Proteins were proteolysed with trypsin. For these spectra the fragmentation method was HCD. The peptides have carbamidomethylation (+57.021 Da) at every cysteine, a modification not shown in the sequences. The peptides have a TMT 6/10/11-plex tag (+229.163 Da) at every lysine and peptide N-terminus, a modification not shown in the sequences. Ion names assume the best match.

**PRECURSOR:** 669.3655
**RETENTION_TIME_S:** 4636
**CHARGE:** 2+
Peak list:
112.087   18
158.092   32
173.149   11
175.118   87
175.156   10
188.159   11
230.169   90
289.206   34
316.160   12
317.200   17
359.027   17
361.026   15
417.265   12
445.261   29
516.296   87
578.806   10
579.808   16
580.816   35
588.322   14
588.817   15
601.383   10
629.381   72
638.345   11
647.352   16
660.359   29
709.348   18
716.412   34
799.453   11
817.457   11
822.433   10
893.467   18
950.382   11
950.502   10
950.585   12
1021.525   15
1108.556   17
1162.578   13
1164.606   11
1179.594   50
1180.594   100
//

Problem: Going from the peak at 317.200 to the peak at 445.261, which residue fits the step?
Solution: Spacing 128.061 -> glutamine (Q), residue mass 128.059.

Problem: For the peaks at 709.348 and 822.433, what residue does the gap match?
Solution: Spacing 113.085 -> leucine or isoleucine (L/I), residue mass 113.084.

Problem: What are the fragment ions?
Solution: 175.118 y1, 709.348 y7, 822.433 y8, 893.467 y9, 1021.525 y10, 317.200 b1, 445.261 b2, 516.296 b3, 629.381 b4, 716.412 b5, 817.457 b6, 158.092 y1-NH3, 316.160 y3-NH3, 799.453 b6-H2O, 289.206 a1, 417.265 a2, 601.383 a4, 660.359 precursor-H2O^2, 112.087 immonium R-NH3, 230.169 cleaved tag

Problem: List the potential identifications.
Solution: SQAISTSTGTR 0.99

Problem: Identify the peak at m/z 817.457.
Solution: The identity of the m/z 817.457 peak is b6: the first 6 residues (SQAIST), charge 1+.

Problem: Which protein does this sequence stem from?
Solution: Protein Flattop homolog (CFAP126, A8IVJ1), residues 30 to 40.